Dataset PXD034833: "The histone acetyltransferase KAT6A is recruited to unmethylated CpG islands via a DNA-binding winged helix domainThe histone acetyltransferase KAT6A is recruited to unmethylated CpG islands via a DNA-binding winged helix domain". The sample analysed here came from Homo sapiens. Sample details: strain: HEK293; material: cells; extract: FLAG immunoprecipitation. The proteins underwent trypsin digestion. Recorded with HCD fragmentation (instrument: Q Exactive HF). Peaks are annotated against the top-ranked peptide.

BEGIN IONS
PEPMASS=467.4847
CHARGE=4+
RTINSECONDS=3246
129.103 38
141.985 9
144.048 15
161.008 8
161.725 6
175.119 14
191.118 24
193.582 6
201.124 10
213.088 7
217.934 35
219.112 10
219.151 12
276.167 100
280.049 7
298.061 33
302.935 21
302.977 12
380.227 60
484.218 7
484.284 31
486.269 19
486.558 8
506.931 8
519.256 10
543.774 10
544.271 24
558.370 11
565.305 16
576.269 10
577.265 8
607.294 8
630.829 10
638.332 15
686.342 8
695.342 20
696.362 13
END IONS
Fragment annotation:
175.119,y1
276.167,y2
380.227,y6²⁺
486.269,y8²⁺
565.305,y10²⁺
630.829,y11²⁺
695.342,y12²⁺
219.112,b2
607.294,b5
686.342,y12-H2O²⁺
191.118,a2
213.088,internal-PD
Possible peptides:
  FAMKEMGTPDVRIDTR (0.99)
Modified residues: none; Molecular formula: C79H131N23O25S2; Calculated mass: 1865.9128 Da; Cleavages seen: 8 of 15; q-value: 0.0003; From protein: Large ribosomal subunit protein eL31 (RPL31, P62899); Taxon: Homo sapiens; Stretches of unproven order: F1-A2, M3-K4, G7-T8, P9-D10, V11-D14